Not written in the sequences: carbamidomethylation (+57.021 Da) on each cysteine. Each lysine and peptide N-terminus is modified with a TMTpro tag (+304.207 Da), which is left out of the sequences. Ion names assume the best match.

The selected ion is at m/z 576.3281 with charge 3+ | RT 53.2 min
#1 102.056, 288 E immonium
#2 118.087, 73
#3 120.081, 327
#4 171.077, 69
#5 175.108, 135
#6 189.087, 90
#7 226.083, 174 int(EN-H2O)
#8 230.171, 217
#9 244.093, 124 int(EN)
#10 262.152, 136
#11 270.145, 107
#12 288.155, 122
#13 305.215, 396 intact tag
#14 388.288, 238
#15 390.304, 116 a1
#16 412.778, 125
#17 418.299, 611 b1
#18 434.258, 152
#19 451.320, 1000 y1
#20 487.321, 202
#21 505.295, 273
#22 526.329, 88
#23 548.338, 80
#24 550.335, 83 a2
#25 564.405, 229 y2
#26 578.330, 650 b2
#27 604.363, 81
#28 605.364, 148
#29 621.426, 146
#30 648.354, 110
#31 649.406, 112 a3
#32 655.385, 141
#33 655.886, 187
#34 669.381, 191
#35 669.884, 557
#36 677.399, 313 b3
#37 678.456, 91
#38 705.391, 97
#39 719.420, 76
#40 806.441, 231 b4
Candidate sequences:
  ICVENENLK	confident
Precursor mass error: +2.6 ppm | Share of listed intensity explained: 50% | Backbone bonds with an ion: 6 of 8 | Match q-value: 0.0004 | Neutral mass: 1725.962 Da | Residues the ladder does not order: N5-N7

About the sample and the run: Material from Arabidopsis thaliana was analysed. Conditions of this sample: material: seedlings; medium: MS solid medium. Cleavage enzyme: trypsin. Precursors were fragmented using HCD; instrument: Q Exactive HF.